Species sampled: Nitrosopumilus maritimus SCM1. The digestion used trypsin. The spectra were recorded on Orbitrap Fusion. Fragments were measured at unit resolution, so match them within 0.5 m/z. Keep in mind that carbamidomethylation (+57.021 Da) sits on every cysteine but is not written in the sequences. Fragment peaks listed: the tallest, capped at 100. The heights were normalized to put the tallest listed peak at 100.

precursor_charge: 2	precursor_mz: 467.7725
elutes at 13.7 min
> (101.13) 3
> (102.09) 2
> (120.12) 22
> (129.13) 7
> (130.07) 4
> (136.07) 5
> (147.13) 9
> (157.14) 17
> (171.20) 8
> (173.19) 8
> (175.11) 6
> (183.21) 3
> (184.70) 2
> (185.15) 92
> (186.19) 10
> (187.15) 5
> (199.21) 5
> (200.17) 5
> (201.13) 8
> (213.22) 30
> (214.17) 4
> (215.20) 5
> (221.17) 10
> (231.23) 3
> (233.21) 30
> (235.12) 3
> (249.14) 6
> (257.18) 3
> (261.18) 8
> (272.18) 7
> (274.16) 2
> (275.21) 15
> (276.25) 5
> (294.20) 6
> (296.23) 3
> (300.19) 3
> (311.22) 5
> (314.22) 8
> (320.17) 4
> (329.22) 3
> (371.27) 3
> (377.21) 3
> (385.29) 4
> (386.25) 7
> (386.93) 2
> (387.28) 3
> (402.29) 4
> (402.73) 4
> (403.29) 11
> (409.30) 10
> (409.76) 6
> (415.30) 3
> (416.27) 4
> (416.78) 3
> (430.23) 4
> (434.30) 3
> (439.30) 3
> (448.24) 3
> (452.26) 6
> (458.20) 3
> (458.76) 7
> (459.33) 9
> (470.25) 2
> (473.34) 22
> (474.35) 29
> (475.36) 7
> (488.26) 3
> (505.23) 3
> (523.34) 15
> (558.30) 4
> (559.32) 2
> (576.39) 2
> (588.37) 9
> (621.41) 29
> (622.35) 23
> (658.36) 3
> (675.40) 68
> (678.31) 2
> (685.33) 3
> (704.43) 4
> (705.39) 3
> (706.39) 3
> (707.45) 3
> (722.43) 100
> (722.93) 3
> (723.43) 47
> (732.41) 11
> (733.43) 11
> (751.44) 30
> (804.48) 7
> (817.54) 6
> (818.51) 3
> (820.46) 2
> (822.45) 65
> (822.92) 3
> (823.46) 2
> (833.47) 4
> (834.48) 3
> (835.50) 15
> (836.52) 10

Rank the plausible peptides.
- VLTFAQGAK - 0.99

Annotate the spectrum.
147.13 y1+ | 275.21 y3+ | 403.29 y4+ | 474.35 y5+ | 621.41 y6+ | 722.43 y7+ | 835.50 y8+ | 213.22 b2+ | 314.22 b3+ | 129.13 y1-H2O+ | 200.17 y2-H2O+ | 201.13 y2-NH3+ | 257.18 y3-H2O+ | 386.25 y4-NH3+ | 704.43 y7-H2O+ | 817.54 y8-H2O+ | 409.30 y8-H2O++ | 296.23 b3-H2O+ | 185.15 a2+ | 120.12 immonium F | 475.36 y5+ isotope | 836.52 y8+ isotope